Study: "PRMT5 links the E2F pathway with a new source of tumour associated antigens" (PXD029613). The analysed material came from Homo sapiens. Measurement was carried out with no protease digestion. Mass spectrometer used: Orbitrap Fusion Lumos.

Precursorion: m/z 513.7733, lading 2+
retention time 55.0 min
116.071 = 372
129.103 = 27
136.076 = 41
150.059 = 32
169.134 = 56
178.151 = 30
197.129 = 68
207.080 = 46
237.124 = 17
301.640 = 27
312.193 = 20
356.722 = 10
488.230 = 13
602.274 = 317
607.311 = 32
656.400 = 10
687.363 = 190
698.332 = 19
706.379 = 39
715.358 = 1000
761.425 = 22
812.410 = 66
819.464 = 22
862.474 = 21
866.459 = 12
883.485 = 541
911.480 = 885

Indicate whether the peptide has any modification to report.
No, nothing to report.

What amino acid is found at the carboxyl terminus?
P (proline).

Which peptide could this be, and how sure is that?
REMANLPVP (prob. 99%)

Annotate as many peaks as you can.
116.07 y1, 197.13 y2-H2O, 301.64 b5^2, 312.19 y3, 488.23 b4, 602.27 b5, 687.36 a6, 698.33 b6-NH3, 715.36 b6, 812.41 b7, 883.49 a8, 911.48 b8
Probable co-eluting peptide: YTDKVVIGM, charge 2, m/z 513.27; its peaks: 150.06 y1, 207.08 y2, 607.31 b5, 706.38 b6, 761.43 y7, 819.46 b7, 862.47 y8